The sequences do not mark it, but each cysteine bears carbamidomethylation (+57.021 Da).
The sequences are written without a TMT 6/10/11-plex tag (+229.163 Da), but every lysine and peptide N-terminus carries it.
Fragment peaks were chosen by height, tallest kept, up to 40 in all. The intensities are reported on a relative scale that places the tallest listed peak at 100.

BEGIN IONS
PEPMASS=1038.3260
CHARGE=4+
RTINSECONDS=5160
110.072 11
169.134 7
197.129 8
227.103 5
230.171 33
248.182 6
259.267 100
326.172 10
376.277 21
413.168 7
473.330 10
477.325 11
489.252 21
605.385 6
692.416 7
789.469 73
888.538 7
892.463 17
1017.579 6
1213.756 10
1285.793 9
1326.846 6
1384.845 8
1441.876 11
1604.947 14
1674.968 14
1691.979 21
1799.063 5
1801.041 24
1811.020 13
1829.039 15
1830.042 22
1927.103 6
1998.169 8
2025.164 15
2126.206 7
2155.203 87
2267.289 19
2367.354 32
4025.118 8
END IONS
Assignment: SGN[Deamidated]KLVLNVGYSHPVEIVPEEGIEIEVPSQTK
Certainty: probable
Calculated monoisotopic mass: 4149.2818 Da
Source protein: Large ribosomal subunit protein uL6 (rplF, P46898)
Residues: 100-131
Precursor neutral mass: 4149.275 Da
Residues the ladder does not order: S1-N3, K4-N8, V9-G10, P14-V15, E16-I17, V18-I25
Fragment assignments:
  376.28 y_1
  477.33 y_2
  605.39 y_3
  692.42 y_4
  789.47 y_5
  888.54 y_6
  1017.58 y_7
  489.25 b_3
  1285.79 b_8
  1441.88 b_10
  1604.95 b_11
  1691.98 b_12
  1829.04 b_13
  2025.16 b_15
  2267.29 b_17
  1811.02 b_13-H2O
  1801.04 a_13
  169.13 int. PV-CO
  197.13 int. PV
  227.10 int. PE
  326.17 int. PVE
  413.17 int. PEEG
  110.07 imm(H)
  230.17 tag ion
  1830.04 b_13+i

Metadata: The specimen is from Bacillus subtilis PY79. The sample: strain: PY79; material: mature spores; extract: high pH reversed-phase peptide fraction; fraction: 4. The sample was digested using trypsin. These spectra were measured on Orbitrap Fusion.